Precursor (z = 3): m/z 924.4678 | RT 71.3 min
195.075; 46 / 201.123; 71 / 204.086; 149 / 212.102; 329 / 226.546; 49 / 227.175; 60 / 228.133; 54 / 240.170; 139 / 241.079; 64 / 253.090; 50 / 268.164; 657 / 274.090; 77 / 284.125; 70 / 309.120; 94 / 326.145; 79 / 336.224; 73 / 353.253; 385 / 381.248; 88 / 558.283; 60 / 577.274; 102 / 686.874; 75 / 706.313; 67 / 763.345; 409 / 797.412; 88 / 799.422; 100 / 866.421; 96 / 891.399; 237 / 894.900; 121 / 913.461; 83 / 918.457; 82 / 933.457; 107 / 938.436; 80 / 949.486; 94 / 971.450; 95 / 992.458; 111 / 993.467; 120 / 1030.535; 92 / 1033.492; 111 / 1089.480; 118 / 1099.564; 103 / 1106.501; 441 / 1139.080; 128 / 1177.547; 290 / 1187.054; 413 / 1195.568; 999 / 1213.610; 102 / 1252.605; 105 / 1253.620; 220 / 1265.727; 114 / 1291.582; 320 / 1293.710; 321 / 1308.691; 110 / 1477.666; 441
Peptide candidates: {"GPLLPNRPFTTVWNANTQWC[Carbamidomethyl]LER picked at isotope +1": "90%"}
Calculated mass: 2769.3809 Da | Share of listed intensity explained: 69% | Cleavages seen: 10 of 22 | Protein: Hyaluronidase-1 (HYAL1, Q12794) | Stretches of unproven order: G1-L3, P5-V12, C20-R23
Annotation:
mz,ion
201.12,internal TV
212.10,internal PN
227.18,internal LL
240.17,a3+
268.16,b3+
353.25,a4+
381.25,b4+
577.27,y4+
763.35,y5+
891.40,y6+
918.46,precursor-NH3+++
992.46,y7+
993.47,y7+ M+1
1089.48,y8-NH3+
1106.50,y8+
1177.55,y9+
1187.05,y19-NH3++
1195.57,y19++
1265.73,a12+
1291.58,y10+
1293.71,b12+
1477.67,y11+

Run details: The sample comes from Homo sapiens. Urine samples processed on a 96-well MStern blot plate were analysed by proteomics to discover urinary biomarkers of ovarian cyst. Sample conditions: material: urine; method: MStern blot, Q Exactive, 75 min gradient, DDA. Peptides were produced with trypsin as the protease. Ions fragmented via HCD.